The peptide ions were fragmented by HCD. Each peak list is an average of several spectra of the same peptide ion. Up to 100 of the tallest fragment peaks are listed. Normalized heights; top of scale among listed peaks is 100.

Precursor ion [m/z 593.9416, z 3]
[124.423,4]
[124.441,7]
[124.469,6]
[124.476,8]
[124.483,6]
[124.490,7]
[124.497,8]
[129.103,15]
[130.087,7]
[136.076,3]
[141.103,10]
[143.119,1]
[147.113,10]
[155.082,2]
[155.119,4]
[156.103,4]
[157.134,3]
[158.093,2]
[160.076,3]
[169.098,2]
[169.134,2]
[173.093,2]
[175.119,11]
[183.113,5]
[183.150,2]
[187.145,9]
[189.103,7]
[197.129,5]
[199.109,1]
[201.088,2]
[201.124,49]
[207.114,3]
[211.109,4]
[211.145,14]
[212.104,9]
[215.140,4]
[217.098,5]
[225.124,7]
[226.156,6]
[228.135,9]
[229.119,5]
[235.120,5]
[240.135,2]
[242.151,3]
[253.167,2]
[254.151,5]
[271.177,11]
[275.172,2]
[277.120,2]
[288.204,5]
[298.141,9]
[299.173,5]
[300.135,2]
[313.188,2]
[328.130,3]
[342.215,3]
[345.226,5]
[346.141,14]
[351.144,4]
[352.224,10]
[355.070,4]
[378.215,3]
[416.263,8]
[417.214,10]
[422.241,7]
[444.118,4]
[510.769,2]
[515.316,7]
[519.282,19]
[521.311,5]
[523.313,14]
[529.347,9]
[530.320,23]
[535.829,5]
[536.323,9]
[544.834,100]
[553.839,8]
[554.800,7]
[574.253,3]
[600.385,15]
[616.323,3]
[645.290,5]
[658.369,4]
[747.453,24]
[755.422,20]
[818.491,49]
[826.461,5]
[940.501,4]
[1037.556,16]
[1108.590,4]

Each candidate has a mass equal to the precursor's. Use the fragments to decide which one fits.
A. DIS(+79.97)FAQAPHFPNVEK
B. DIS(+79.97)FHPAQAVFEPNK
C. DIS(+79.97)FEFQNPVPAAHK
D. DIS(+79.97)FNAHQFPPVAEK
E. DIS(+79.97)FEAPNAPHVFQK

Option E. Per candidate, the matched b and y ions number 2 for A, 2 for B, 5 for C, 2 for D and 14 for E.

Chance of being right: 0.99
Fragment annotation: y1 at 147.11; y2 at 275.17; y3 at 422.24; y4 at 521.31; y5 at 658.37; y6 at 755.42; y6^2 at 378.22; y7 at 826.46; y8 at 940.50; y9 at 1037.56; y9^2 at 519.28; y10 at 1108.59; y10^2 at 554.80; b2 at 229.12; y1-H2O at 129.10; y1-NH3 at 130.09; y9-NH3^2 at 510.77; b2-H2O at 211.11; b3-H3PO4 at 298.14; b5-H3PO4 at 574.25; b6-H3PO4 at 645.29; a2 at 201.12; internal S(+79.97)FE at 444.12; internal PNAPHV at 616.32